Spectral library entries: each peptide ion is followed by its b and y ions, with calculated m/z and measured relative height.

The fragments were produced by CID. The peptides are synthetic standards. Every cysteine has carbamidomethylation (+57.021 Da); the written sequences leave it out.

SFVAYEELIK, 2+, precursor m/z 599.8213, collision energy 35
(235.108,390)[b2] (260.197,59)[y2] (316.187,11)[y5^2] (334.176,365)[b3] (373.281,34)[y3] (397.718,1)[y6^2] (405.213,218)[b4] (433.237,1)[y7^2] (482.771,274)[y8^2] (502.324,90)[y4]
(556.305,13)[y9^2] (568.277,103)[b5] (631.366,246)[y5] (697.319,45)[b6] (794.429,686)[y6] (826.362,25)[b7] (865.467,1000)[y7] (939.446,87)[b8] (964.535,794)[y8] (1052.530,219)[b9]
(1111.603,1)[y9]

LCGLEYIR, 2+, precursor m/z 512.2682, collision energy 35
(175.119,23)[y1] (274.122,236)[b2] (288.203,27)[y2] (290.658,1)[y4^2] (331.143,72)[b3] (347.200,1)[y5^2] (444.228,65)[b4] (451.266,95)[y3] (455.726,257)[y7^2] (573.270,38)[b5]
(580.309,202)[y4] (693.393,60)[y5] (736.333,20)[b6] (750.414,1000)[y6] (849.417,32)[b7] (910.445,66)[y7]

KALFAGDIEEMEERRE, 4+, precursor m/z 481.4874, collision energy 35
(148.060,120)[y1] (157.115,6)[b3^2] (197.107,46)[y4^3] (200.139,21)[b2] (230.635,27)[y3^2] (230.650,27)[b4^2] (240.121,22)[y5^3] (266.168,154)[b5^2] (294.679,101)[b6^2] (295.156,116)[y4^2]
(304.162,18)[y2] (313.223,134)[b3] (352.192,287)[b7^2] (359.678,58)[y5^2] (369.829,167)[y8^3] (407.524,751)[y9^3] (408.734,424)[b8^2] (425.198,270)[y6^2] (445.866,427)[y10^3] (460.263,555)[y3]
(460.292,555)[b4] (464.874,604)[y11^3] (473.256,426)[b9^2] (488.553,123)[y12^3] (489.719,1000)[y7^2] (531.329,426)[b5] (537.575,128)[y13^3] (537.777,128)[b10^2] (540.596,52)[b14^3] (575.270,133)[y14^3]
(588.350,210)[b6] (589.305,123)[y4] (592.630,361)[b15^3] (598.949,63)[y15^3] (603.297,36)[b11^2] (610.782,881)[y9^2] (667.818,16)[b12^2] (668.296,504)[y10^2] (696.807,932)[y11^2] (703.377,858)[b7]
(718.348,17)[y5] (732.325,96)[y12^2] (732.340,96)[b13^2] (805.859,32)[y13^2] (810.390,9)[b14^2] (816.461,110)[b8] (849.388,8)[y6] (862.401,1)[y14^2] (888.441,2)[b15^2] (945.504,5)[b9]
(1074.547,1)[b10]

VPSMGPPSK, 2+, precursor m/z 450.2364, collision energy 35
(147.113,7)[y1] (197.128,29)[b2] (214.629,1)[y4^2] (234.145,10)[y2] (243.140,1)[y5^2] (308.660,2)[y6^2] (331.198,13)[y3] (352.176,30)[y7^2] (400.702,1000)[y8^2] (415.201,32)[b4]
(428.250,57)[y4] (472.222,14)[b5] (485.272,56)[y5] (569.275,10)[b6] (616.312,3)[y6] (666.328,6)[b7] (703.344,139)[y7] (753.360,24)[b8] (800.397,69)[y8]

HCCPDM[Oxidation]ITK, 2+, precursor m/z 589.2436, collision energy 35
(248.160,188)[y2] (298.097,642)[b2] (335.607,11)[b5^2] (361.245,73)[y3] (409.125,18)[b6^2] (458.127,125)[b3] (508.280,490)[y4] (516.191,162)[b8^2] (520.714,705)[y8^2] (555.180,5)[b4]
(623.307,50)[y5] (670.207,600)[b5] (720.360,597)[y6] (817.243,217)[b6] (880.390,1000)[y7] (930.327,335)[b7] (1031.374,145)[b8] (1040.421,557)[y8]

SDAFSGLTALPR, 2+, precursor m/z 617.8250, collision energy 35
(175.119,17)[y1] (203.066,45)[b2] (272.172,877)[y2] (274.103,205)[b3] (364.227,1)[y7^2] (385.256,755)[y3] (407.743,6)[y8^2] (421.172,178)[b4] (456.293,474)[y4] (481.277,63)[y9^2]
(508.204,290)[b5] (516.795,143)[y10^2] (557.341,815)[y5] (565.225,78)[b6] (574.309,13)[y11^2] (670.425,194)[y6] (678.309,348)[b7] (727.446,640)[y7] (779.357,241)[b8] (814.478,1000)[y8]
(850.394,459)[b9] (961.547,206)[y9] (963.478,948)[b10] (1032.584,47)[y10] (1060.531,20)[b11]

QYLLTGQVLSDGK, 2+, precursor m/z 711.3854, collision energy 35
(204.134,32)[y2] (292.129,102)[b2] (319.161,51)[y3] (373.706,12)[y7^2] (402.217,10)[y8^2] (405.213,221)[b3] (406.193,338)[y4] (452.740,20)[y9^2] (509.282,81)[y10^2] (518.297,97)[b4]
(519.277,226)[y5] (565.824,100)[y11^2] (618.346,172)[y6] (619.345,128)[b5] (647.356,33)[y12^2] (676.366,32)[b6] (746.404,80)[y7] (803.426,761)[y8] (804.425,248)[b7] (903.493,63)[b8]
(904.473,1000)[y9] (1016.578,111)[b9] (1017.557,442)[y10] (1103.609,29)[b10] (1130.642,288)[y11] (1218.636,48)[b11] (1275.658,34)[b12] (1293.705,10)[y12]

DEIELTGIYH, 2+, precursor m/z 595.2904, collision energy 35
(245.077,517)[b2] (295.650,4)[y5^2] (319.140,293)[y2] (352.192,2)[y6^2] (358.161,377)[b3] (416.714,4)[y7^2] (432.224,177)[y3] (473.256,461)[y8^2] (487.203,427)[b4] (489.246,995)[y4]
(537.777,21)[y9^2] (590.293,4)[y5] (600.288,76)[b5] (701.335,565)[b6] (703.377,658)[y6] (758.357,80)[b7] (832.420,1000)[y7] (871.441,151)[b8] (945.504,456)[y8] (1034.504,50)[b9]
(1074.547,1)[y9]

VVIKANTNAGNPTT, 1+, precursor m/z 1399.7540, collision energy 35
(440.323,11)[b4] (489.230,3)[y5] (511.360,27)[b5] (560.267,11)[y6] (625.403,67)[b6] (674.310,11)[y7] (726.451,74)[b7] (775.358,22)[y8] (840.494,68)[b8] (889.401,42)[y9]
(911.531,102)[b9] (960.438,43)[y10] (968.552,74)[b10] (1082.595,1000)[b11] (1088.533,148)[y11] (1179.648,46)[b12] (1201.617,135)[y12] (1280.696,232)[b13] (1300.686,8)[y13]

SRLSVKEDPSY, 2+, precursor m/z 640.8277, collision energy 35
(182.081,4)[y1] (244.140,15)[b2] (269.113,75)[y2] (272.166,1)[b5^2] (336.214,2)[b6^2] (357.224,8)[b3] (366.166,391)[y3] (400.735,11)[b7^2] (419.203,4)[y7^2] (444.257,25)[b4]
(458.248,52)[b8^2] (481.193,43)[y4] (506.775,62)[b9^2] (519.261,4)[y9^2] (543.325,93)[b5] (550.291,184)[b10^2] (597.312,4)[y10^2] (610.235,9)[y5] (671.420,128)[b6] (738.330,44)[y6]
(800.462,104)[b7] (837.399,11)[y7] (915.489,1000)[b8] (924.431,11)[y8] (1012.542,9)[b9] (1037.515,26)[y9] (1099.574,2)[b10] (1193.616,1)[y10]

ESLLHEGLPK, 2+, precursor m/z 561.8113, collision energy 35
(217.082,31)[b2] (244.166,605)[y2] (272.160,2)[y5^2] (330.166,123)[b3] (340.690,182)[y6^2] (355.179,1)[b6^2] (357.250,40)[y3] (397.232,226)[y7^2] (414.271,241)[y4] (440.232,4)[b8^2]
(443.250,40)[b4] (453.774,342)[y8^2] (488.759,48)[b9^2] (543.314,658)[y5] (580.309,111)[b5] (680.373,1000)[y6] (709.352,131)[b6] (766.373,53)[b7] (793.457,372)[y7] (879.457,645)[b8]
(906.541,85)[y8] (976.510,52)[b9] (993.573,9)[y9]